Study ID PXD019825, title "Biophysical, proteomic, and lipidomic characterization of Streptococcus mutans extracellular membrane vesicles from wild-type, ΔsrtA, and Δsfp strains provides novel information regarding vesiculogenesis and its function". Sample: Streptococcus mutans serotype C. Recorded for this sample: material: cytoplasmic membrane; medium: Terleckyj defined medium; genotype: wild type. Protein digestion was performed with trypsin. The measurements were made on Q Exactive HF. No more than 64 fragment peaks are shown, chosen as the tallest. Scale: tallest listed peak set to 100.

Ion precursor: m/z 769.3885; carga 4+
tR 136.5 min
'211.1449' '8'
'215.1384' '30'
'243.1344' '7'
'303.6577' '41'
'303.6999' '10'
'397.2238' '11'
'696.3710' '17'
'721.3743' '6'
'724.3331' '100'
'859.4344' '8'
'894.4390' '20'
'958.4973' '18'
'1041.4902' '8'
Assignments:
m/z 724.3331: y6
m/z 894.4390: y8 +AV
m/z 1041.4902: y9 +M[Oxidation]
m/z 243.1344: b2 +EI
m/z 215.1384: a2
m/z 211.1449: int IP
m/z 397.2238: int PIW
m/z 696.3710: int PIWIAD
Possible identities:
1. EIPIWIADYVLASYGTGAIM[Oxidation]AVPAHDER, 60%